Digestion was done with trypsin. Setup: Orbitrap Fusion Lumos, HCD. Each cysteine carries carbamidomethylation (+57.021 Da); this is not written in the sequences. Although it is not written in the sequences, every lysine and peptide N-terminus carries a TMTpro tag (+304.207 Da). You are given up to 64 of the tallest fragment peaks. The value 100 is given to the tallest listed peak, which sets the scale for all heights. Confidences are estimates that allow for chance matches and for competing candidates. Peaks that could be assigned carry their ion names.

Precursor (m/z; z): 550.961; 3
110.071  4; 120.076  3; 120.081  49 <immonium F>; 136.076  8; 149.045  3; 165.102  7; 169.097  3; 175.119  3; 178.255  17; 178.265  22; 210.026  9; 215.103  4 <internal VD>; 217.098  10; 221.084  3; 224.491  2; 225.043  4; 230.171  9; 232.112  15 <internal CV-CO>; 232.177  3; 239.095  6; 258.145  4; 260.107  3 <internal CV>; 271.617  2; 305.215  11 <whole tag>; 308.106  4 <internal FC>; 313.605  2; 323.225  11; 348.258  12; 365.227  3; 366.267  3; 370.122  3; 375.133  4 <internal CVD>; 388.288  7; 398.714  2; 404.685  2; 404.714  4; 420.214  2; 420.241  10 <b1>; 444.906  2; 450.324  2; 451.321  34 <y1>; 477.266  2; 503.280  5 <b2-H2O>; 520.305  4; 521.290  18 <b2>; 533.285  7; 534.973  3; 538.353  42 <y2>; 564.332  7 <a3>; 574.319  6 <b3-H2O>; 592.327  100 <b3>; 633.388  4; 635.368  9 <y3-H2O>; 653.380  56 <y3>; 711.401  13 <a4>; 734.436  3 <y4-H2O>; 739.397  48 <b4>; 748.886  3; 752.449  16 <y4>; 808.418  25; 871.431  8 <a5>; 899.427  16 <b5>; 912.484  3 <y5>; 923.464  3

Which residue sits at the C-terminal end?
Lysine, written K.

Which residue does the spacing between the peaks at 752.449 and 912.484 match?
A residue mass of 160.031, that of cysteine (C) with carbamidomethylation, matches the observed gap of 160.035.

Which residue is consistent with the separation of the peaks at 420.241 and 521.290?
The gap is 101.049, which matches threonine (T), residue mass 101.048.

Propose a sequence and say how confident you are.
DTAFCVDSK (99%)